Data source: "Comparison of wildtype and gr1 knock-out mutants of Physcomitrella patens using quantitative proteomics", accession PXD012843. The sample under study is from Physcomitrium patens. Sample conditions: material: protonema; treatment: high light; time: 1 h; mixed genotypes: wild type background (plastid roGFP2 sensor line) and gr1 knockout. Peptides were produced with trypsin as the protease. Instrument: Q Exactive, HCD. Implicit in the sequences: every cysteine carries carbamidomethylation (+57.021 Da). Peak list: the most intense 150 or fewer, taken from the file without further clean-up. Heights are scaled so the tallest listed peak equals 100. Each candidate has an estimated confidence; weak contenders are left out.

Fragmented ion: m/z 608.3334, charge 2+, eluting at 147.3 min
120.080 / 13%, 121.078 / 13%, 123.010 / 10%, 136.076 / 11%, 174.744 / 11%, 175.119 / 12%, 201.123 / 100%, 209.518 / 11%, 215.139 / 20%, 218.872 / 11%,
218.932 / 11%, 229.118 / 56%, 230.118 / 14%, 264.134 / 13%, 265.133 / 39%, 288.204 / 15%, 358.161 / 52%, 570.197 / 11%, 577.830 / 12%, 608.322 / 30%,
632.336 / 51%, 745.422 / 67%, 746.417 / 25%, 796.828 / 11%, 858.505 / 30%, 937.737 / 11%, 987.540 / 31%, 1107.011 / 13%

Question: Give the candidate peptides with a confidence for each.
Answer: DLEIISQELR - almost certain

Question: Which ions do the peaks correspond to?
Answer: 175.119 (y1 +R), 288.204 (y2 +L), 632.336 (y5 +SQE), 745.422 (y6 +I), 858.505 (y7 +I), 987.540 (y8 +E), 229.118 (b2 +DL), 358.161 (b3 +E), 201.123 (a2)

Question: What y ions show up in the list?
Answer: y1, y2, y5, y6, y7 and y8.

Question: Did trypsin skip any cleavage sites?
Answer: Missed cleavages: none.

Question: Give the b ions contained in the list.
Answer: b2 and b3.

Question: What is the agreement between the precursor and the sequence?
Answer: Using the theoretical m/z of 608.3326, one obtains an error of +1.3 ppm.